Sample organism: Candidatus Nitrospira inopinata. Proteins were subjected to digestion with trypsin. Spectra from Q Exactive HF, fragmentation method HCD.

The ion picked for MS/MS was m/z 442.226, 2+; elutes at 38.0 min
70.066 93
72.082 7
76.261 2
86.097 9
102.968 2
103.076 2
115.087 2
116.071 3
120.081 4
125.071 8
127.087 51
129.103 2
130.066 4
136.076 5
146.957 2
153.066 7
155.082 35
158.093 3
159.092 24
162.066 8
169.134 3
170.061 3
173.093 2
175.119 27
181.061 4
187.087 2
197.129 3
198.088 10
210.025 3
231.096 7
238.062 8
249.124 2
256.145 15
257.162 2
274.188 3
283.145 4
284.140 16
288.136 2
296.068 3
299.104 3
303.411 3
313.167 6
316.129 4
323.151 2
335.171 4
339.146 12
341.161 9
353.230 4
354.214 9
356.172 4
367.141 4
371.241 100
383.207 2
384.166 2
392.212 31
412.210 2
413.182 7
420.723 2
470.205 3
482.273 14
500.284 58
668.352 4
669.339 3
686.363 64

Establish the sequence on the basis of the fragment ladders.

The precursor at m/z 442.226 with charge 2+ has a neutral mass of 882.437 Da.

y fragments, read from the C-terminus, starting with one water and one proton (19.018):
y1 175.119: +156.101 = R
y2 274.188: +99.069 = V
y3 371.241: +97.053 = P
y4 500.284: +129.043 = E
y5 686.363: +186.079 = W
What remains between the final y ion and the whole peptide (MH+)? 197.08 = a gap that this step does not resolve

Series: b; read from: N-terminus; start: a proton (1.007):
b? 198.088: +197.081 = a gap that this step does not resolve
b? 384.166: +186.078 = W

Putting the steps together: <gap 197.081>WEPVR. This is not a full sequence.

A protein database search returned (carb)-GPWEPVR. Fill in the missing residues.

197.081 Da is (carb)-GP, whose residues add up to 197.080.
The whole peptide comes to 882.435 Da, against 882.437 measured.

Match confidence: very likely
Peak annotations:
m/z 175.119: y1 +R
m/z 274.188: y2 +V
m/z 371.241: y3 +P
m/z 500.284: y4 +E
m/z 686.363: y5 +W
m/z 392.212: y6 2+ +P
m/z 198.088: b2 +(carb)-GP
m/z 384.166: b3 +W
m/z 158.093: y1-NH3
m/z 257.162: y2-NH3
m/z 353.230: y3-H2O
m/z 354.214: y3-NH3
m/z 482.273: y4-H2O
m/z 668.352: y5-H2O
m/z 669.339: y5-NH3
m/z 335.171: y5-NH3 2+
m/z 383.207: y6-H2O 2+
m/z 356.172: a3
m/z 169.134: internal PV-CO
m/z 197.129: internal PV
m/z 256.145: internal PW-CO
m/z 284.140: internal PW
m/z 288.136: internal WE-CO
m/z 316.129: internal WE
m/z 413.182: internal PWE
m/z 70.066: immonium P
m/z 72.082: immonium V
m/z 159.092: immonium W